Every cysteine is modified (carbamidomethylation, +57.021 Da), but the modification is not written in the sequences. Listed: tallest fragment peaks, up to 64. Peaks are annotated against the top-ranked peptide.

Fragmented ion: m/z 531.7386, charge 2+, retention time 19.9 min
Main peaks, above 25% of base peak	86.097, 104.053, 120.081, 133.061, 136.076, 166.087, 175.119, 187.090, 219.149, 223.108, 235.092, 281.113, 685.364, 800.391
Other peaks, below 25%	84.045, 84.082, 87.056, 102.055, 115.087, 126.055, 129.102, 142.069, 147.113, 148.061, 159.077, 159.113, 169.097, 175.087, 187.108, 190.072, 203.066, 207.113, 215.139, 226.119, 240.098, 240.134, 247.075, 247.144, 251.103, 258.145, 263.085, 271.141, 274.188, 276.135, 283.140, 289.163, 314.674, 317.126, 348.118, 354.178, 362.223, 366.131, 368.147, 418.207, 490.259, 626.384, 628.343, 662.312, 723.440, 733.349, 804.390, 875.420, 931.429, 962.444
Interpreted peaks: 84.045 imm E-H2O; 86.097 imm L/I; 87.056 imm N; 102.055 imm E; 104.053 imm M; 175.119 y1+; 235.092 a2+; 289.163 y2+; 314.674 y5++; 418.207 y3+; 628.343 y5+; 685.364 y6+; 800.391 y7+; 931.429 y8+
First choice: MMDGPLENR
Confidence: 99%
PTMs: none
Formula: C42H71N13O15S2
Source protein: Uncharacterized protein (MXAN_0656, Q1DEJ9)
Protein positions: 253-261
Taxon: Myxococcus xanthus

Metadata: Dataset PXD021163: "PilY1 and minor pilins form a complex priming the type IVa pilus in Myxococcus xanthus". Sample from Myxococcus xanthus DK 1622. Conditions of this sample: strain: DK1622 derivative. enzyme=trypsin. Instrument | Q Exactive.